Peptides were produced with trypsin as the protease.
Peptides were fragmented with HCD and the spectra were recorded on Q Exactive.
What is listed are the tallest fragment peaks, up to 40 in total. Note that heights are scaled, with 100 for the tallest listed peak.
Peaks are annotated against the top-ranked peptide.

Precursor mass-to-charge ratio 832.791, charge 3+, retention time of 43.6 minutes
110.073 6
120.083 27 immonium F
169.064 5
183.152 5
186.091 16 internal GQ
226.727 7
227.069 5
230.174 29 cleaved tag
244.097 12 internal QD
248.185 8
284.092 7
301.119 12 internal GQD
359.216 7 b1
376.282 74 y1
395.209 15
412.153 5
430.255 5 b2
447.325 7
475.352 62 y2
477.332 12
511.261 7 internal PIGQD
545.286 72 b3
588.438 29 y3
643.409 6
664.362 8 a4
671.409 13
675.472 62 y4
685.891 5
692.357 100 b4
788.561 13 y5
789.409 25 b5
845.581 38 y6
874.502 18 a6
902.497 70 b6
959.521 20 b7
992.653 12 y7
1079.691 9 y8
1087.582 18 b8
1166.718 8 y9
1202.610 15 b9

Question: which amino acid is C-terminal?
Lysine, i.e. K.

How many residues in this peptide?
19 residues in total.

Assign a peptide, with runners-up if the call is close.
1) (+229.16)-EADFPIGQDQSSFGLSLVK(+229.16) (near certain)

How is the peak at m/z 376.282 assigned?
The identity of the m/z 376.282 peak is y1: the last residue (K), charge 1+.

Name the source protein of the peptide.
Translocase of chloroplast 159, chloroplastic (TOC159, O81283), residues 1408 to 1426; number of other genes with the same peptide: 4.